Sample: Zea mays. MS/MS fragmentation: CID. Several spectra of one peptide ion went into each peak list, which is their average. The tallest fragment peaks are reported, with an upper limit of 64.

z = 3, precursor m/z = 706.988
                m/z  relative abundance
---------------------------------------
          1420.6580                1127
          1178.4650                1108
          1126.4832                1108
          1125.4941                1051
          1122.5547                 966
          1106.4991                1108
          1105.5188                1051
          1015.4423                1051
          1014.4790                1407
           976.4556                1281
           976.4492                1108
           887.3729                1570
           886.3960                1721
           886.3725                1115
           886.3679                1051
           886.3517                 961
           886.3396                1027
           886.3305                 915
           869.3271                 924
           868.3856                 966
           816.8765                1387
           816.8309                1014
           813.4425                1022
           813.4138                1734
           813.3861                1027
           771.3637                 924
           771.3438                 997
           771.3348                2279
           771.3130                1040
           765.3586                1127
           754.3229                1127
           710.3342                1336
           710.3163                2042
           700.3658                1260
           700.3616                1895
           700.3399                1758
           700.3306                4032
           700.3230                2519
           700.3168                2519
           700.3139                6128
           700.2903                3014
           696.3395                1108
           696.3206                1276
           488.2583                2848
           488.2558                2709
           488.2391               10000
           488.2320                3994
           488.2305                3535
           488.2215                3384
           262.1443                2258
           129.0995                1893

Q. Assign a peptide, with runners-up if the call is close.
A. KPEDWDDKEYIPDPEDK
Estimated probability: 99%

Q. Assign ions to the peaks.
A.
| m/z | ion |
|---|---|
| 129.10 | y1-18 |
| 262.14 | y2 |
| 488.23 | y4 |
| 700.31 | y6 |
| 710.32 | b11^2 |
| 754.32 | b6-17 |
| 771.33 | b6 |
| 813.39 | y7 |
| 816.88 | y13-17^2 |
| 869.33 | b7-17 |
| 886.35 | b7 |
| 976.46 | y8 |
| 1014.48 | b8 |
| 1105.52 | y9 |
| 1125.49 | b9-18 |
| 1126.48 | b9-17 |

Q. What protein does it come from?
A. Calreticulin (CRT, Q9SP22), residues 221 to 237.

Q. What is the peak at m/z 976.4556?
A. The m/z 976.4556 peak is y8, meaning the last 8 residues (YIPDPEDK), charge 1+.